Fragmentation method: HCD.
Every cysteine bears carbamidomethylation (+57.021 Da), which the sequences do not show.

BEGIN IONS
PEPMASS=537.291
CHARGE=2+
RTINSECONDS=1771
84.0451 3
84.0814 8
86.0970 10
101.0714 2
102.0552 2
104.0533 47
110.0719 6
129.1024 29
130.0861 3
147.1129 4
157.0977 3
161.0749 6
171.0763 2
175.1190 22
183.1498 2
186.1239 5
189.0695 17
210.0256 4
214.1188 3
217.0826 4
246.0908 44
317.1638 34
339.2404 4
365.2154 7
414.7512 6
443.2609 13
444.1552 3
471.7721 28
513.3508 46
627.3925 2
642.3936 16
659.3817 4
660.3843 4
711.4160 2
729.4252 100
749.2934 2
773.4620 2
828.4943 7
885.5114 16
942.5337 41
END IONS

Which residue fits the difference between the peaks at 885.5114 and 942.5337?
They sit 57.0223 apart, and that matches glycine (G) (residue mass 57.0215).

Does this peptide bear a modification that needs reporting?
No, none to report.

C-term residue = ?
Arginine, symbol R.

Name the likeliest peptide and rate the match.
MGGVSEPLKR
ID confidence: secure, 99%

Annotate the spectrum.
y1 (175.1190); y4 (513.3508); y5 (642.3936); y6 (729.4252); y6++ (365.2154); y7 (828.4943); y7++ (414.7512); y8 (885.5114); y8++ (443.2609); y9 (942.5337); y9++ (471.7721); b2 (189.0695); b3 (246.0908); y6-H2O (711.4160); a2 (161.0749); int GV-CO (129.1024); int GV (157.0977); int GGV (214.1188); int SE (217.0826); int PLK (339.2404); immonium E-H2O (84.0451); immonium K-NH3 (84.0814); immonium L/I (86.0970); immonium E (102.0552); immonium M (104.0533)

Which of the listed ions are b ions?
b2 and b3.

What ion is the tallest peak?
m/z 729.4252 is y6: the last 6 residues (SEPLKR), charge 1+.

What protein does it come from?
Myeloperoxidase (MPO, P05164), residues 644 to 653.